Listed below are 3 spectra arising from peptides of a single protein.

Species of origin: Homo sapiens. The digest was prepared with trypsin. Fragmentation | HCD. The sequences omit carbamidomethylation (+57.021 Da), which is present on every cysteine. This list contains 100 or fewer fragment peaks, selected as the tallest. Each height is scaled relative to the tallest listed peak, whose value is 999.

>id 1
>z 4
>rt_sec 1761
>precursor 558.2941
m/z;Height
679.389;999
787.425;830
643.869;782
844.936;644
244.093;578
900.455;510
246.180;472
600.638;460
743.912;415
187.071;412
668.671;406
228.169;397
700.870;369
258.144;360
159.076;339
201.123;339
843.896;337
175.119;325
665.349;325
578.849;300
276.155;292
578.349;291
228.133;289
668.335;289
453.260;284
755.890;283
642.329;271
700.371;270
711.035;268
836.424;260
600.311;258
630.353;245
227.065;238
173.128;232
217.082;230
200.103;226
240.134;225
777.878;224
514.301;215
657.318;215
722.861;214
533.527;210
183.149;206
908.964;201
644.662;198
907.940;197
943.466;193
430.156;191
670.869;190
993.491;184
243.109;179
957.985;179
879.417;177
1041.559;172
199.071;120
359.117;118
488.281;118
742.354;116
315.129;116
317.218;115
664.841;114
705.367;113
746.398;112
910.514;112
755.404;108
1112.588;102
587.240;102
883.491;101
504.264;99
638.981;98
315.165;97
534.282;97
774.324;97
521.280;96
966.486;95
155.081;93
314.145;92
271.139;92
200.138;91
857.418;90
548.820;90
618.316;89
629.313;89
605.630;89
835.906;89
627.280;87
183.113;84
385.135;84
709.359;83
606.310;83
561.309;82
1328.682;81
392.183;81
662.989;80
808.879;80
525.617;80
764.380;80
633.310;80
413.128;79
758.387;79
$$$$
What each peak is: 159.076 (int AD-CO), 187.071 (int AD), 199.071 (int SE-H2O), 200.103 (int QA), 200.138 (int KA), 217.082 (int SE), 228.169 (b(2)), 243.109 (int AGN), 244.093 (int DQ), 246.180 (y(2)), 271.139 (int QAA), 314.145 (int AAGN), 315.129 (int ADQ), 315.165 (int KAD), 317.218 (y(3)), 359.117 (int DQD), 430.156 (int ADQD), 453.260 (y(13)^3+), 488.281 (y(5)), 514.301 (y(10)^2+), 533.527 (y(20)^4+), 578.349 (y(11)^2+), 578.849 (y(11)^2+ isotope), 600.638 (b(17)^3+), 606.310 (y(17)^3+), 630.353 (y(7)), 643.869 (y(12)^2+), 644.662 (y(18)^3+), 657.318 (b(6)), 668.335 (y(19)^3+), 668.671 (y(19)^3+ isotope), 670.869 (y(13)-NH3^2+), 679.389 (y(13)^2+), 711.035 (y(20)^3+), 743.912 (y(14)^2+), 787.425 (y(15)^2+), 836.424 (b(15)^2+), 844.936 (y(16)^2+), 900.455 (b(17)^2+), 908.964 (y(17)^2+), 966.486 (y(18)^2+), 993.491 (y(19)-NH3^2+)
Rank 1: VKADQDSEAMKRLQAAGNAVK
Confidence: 0.99

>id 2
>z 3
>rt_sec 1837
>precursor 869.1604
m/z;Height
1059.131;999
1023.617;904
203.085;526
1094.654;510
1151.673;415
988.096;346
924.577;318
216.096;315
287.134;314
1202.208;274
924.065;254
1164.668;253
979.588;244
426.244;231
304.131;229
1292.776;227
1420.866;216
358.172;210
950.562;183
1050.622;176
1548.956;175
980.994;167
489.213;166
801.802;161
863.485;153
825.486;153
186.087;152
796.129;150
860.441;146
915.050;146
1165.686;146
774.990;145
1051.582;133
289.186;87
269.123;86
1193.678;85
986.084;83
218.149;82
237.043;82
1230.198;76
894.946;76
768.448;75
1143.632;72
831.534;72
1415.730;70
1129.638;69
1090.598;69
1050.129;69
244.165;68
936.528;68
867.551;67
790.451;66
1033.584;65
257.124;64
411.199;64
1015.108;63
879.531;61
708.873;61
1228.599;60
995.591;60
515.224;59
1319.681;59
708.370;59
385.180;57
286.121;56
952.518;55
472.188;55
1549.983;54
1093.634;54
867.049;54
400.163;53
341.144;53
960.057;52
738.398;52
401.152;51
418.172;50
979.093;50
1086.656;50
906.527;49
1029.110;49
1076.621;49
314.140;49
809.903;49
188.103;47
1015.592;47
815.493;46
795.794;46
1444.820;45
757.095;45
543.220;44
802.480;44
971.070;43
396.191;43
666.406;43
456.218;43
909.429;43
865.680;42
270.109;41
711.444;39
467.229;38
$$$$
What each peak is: 186.087 (int NA), 188.103 (int TN-CO), 203.085 (b(2)), 216.096 (int TN), 218.149 (y(2)), 257.124 (int NAA), 269.123 (int ATN-H2O), 286.121 (b(3)-H2O), 287.134 (int ATN), 289.186 (y(3)), 304.131 (b(3)), 358.172 (int ATNA), 385.180 (int AAQN), 400.163 (b(4)-H2O), 401.152 (b(4)-NH3), 418.172 (b(4)), 426.244 (y(4)), 472.188 (b(5)-NH3), 489.213 (b(5)), 543.220 (b(6)-NH3), 774.990 (y(13)^2+), 801.802 (y(22)^3+), 831.534 (y(14)^2+), 863.485 (precursor-NH3^3+), 867.049 (y(15)^2+), 867.551 (y(15)^2+ isotope), 915.050 (y(16)-H2O^2+), 924.065 (y(16)^2+), 952.518 (y(8)), 979.093 (y(17)-H2O^2+), 979.588 (y(17)-NH3^2+), 988.096 (y(17)^2+), 1015.108 (y(18)-NH3^2+), 1023.617 (y(18)^2+), 1033.584 (y(9)-H2O), 1050.129 (y(19)-H2O^2+), 1050.622 (y(19)-NH3^2+), 1051.582 (y(9)), 1059.131 (y(19)^2+), 1094.654 (y(20)^2+), 1151.673 (y(21)^2+), 1164.668 (y(10)), 1193.678 (y(22)-NH3^2+), 1202.208 (y(22)^2+), 1230.198 (b(23)^2+), 1292.776 (y(11)), 1420.866 (y(12)), 1548.956 (y(13))
Rank 1: MATNAAAQNAIKKKLVQRLEHAAK
Confidence: 0.99

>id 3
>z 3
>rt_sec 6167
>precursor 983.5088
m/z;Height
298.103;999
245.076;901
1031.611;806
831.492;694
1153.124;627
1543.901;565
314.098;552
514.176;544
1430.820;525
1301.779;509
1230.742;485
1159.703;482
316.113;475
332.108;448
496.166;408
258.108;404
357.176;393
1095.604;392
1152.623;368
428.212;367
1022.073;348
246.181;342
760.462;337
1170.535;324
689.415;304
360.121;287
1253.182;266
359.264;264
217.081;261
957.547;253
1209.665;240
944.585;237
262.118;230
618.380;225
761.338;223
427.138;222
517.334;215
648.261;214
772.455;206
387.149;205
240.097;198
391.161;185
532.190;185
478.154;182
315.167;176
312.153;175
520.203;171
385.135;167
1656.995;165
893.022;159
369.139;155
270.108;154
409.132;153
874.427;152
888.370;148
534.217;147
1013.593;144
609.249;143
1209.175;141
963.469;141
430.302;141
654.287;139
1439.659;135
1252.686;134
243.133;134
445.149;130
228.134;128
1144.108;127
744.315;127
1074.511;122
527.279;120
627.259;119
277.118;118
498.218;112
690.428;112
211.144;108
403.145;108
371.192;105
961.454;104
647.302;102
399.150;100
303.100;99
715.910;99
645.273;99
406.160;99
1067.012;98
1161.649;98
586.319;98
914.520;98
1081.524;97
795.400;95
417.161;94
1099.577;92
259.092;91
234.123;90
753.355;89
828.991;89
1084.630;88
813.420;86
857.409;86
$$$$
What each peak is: 217.081 (int ES), 228.134 (int LN), 234.123 (int NF-CO), 240.097 (int EQ-H2O), 243.133 (int LE), 245.076 (int DE), 246.181 (y(2)), 258.108 (int EQ), 259.092 (int EE), 262.118 (int NF), 277.118 (int FE), 298.103 (b(3)-H2O), 314.098 (int DES-H2O), 315.167 (int SLN), 316.113 (b(3)), 332.108 (int DES), 359.264 (y(3)), 369.139 (int EEQ-H2O), 371.192 (int EQI), 387.149 (int EEQ), 391.161 (int NFE), 403.145 (int ADES), 406.160 (int FEE), 430.302 (y(4)), 514.176 (b(5)-H2O), 517.334 (y(5)), 520.203 (int NFEE), 532.190 (b(5)), 534.217 (int FEEQ), 618.380 (y(6)), 627.259 (b(6)-H2O), 645.273 (b(6)), 689.415 (y(7)), 715.910 (y(15)^2+), 760.462 (y(8)), 772.455 (y(16)^2+), 828.991 (y(17)^2+), 831.492 (y(9)), 888.370 (b(8)-H2O), 893.022 (y(18)^2+), 944.585 (y(10)), 957.547 (y(19)^2+), 1013.593 (y(11)-H2O), 1022.073 (y(20)^2+), 1031.611 (y(11)), 1095.604 (y(21)^2+), 1144.108 (y(22)-NH3^2+), 1152.623 (y(22)^2+), 1153.124 (y(22)^2+ isotope), 1159.703 (y(12)), 1209.175 (y(23)^2+), 1230.742 (y(13)), 1252.686 (y(24)^2+), 1253.182 (y(24)^2+ isotope), 1301.779 (y(14)), 1430.820 (y(15)), 1543.901 (y(16)), 1656.995 (y(17))
Rank 1: EADESLNFEEQILEAAKSIAAATSALVK
Confidence: 0.99

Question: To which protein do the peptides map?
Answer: Talin-1 (TLN1, Q9Y490).